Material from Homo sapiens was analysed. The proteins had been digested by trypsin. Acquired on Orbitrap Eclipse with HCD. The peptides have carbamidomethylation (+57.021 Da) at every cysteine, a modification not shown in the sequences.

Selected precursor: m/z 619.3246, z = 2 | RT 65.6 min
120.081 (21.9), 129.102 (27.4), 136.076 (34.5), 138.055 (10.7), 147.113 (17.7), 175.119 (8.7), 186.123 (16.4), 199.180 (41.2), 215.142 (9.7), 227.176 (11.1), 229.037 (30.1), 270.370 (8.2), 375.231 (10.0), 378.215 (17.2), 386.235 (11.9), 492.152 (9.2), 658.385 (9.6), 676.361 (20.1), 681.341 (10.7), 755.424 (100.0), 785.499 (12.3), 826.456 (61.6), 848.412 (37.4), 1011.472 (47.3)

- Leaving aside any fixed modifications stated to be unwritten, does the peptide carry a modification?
  The answer is no.

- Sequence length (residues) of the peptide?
  Residues: 11.

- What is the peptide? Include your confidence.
  LLYGDSVDSLR
Estimated probability: 99%

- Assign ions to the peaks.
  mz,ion
175.12,y1
375.23,y3
676.36,y6
848.41,y8
1011.47,y9
227.18,b2
199.18,a2
136.08,Y immonium